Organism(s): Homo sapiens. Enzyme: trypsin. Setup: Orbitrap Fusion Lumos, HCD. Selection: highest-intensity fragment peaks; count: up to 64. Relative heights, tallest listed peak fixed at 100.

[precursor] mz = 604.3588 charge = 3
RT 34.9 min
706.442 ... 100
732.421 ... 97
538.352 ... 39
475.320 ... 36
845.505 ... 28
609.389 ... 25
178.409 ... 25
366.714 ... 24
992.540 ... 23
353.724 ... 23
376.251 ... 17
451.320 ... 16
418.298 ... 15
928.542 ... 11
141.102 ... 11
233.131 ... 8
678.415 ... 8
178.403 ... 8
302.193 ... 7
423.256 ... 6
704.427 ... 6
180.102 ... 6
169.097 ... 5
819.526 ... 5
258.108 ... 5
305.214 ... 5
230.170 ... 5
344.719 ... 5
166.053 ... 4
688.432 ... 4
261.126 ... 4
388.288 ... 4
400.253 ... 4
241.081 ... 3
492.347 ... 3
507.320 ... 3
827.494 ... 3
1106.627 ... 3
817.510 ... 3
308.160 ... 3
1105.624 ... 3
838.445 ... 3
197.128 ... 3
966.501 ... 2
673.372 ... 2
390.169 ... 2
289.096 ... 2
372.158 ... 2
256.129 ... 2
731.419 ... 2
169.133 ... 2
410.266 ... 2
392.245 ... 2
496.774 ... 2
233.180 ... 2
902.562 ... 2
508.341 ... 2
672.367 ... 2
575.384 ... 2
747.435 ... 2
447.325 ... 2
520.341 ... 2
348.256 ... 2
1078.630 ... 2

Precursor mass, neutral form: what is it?
1810.055 Da [(m/z − 1.00728) × 3].

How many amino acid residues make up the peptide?
Number of residues: 11.

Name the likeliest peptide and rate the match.
(tmtpro)-AVQEIM(ox)IPASK(tmtpro)
Posterior probability: 99%
Next best: none close

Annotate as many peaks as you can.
{"141.102": "PA-CO internal", "169.097": "PA internal", "233.131": "IM(ox)-CO internal", "256.129": "PAS internal", "258.108": "QE internal", "261.126": "IM(ox) internal", "305.214": "cleaved tag", "344.719": "y4-H2O++", "348.256": "a1+", "353.724": "y4++", "372.158": "EIM(ox)-H2O internal", "376.251": "b1+", "390.169": "EIM(ox) internal", "410.266": "y5++", "447.325": "a2+", "451.320": "y1+", "475.320": "b2+", "520.341": "y2-H2O+", "538.352": "y2+", "575.384": "a3+", "609.389": "y3+", "688.432": "y4-H2O+", "704.427": "a4+", "706.442": "y4+", "732.421": "b4+", "817.510": "a5+", "819.526": "y5+", "827.494": "b5-H2O+", "845.505": "b5+", "902.562": "y6-CH4SO+", "928.542": "b6-CH4SO+", "992.540": "b6+", "1105.624": "b7+", "1106.627": "b7+ isotope"}

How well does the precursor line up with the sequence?
Calculation gives m/z 604.3579, hence an error of +1.4 ppm.

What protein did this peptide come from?
Far upstream element-binding protein 1 (FUBP1, Q96AE4), residues 186 to 196.